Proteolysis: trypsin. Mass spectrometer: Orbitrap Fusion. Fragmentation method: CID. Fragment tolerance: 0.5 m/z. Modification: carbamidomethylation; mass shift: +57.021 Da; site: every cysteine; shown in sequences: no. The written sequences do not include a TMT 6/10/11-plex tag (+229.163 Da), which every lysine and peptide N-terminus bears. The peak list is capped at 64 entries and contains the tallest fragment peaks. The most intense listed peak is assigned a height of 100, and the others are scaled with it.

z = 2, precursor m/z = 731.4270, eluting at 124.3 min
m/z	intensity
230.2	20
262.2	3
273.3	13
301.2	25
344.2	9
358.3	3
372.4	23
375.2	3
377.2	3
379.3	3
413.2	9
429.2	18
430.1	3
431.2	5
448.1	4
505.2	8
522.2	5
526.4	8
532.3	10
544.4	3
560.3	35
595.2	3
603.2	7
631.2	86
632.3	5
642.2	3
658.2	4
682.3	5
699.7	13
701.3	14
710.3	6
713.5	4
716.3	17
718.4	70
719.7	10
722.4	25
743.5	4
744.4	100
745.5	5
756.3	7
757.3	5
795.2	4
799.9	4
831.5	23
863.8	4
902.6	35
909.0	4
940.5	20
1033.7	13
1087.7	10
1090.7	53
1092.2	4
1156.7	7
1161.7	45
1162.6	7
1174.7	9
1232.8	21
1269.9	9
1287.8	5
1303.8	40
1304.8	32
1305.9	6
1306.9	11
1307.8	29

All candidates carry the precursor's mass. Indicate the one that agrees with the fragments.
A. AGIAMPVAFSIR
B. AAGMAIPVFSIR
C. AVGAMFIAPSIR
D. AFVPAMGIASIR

Option B: AAGMAIPVFSIR.

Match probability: 99%
Annotation: [(273.3, "a1"), (301.2, "b1"), (344.2, "a2"), (358.3, "y3-NH3"), (372.4, "b2"), (375.2, "y3"), (429.2, "b3"), (430.1, "b3 13C"), (505.2, "y4-NH3"), (522.2, "y4"), (532.3, "a4"), (560.3, "b4"), (631.2, "b5"), (632.3, "b5 13C"), (701.3, "y6-NH3"), (718.4, "y6"), (722.4, "prec-H2O²⁺"), (744.4, "b6"), (745.5, "b6 13C"), (831.5, "y7"), (902.6, "y8"), (940.5, "b8"), (1033.7, "y9"), (1087.7, "b9"), (1090.7, "y10"), (1156.7, "b10-H2O"), (1161.7, "y11"), (1162.6, "y11 13C"), (1174.7, "b10"), (1269.9, "b11-H2O"), (1287.8, "b11")]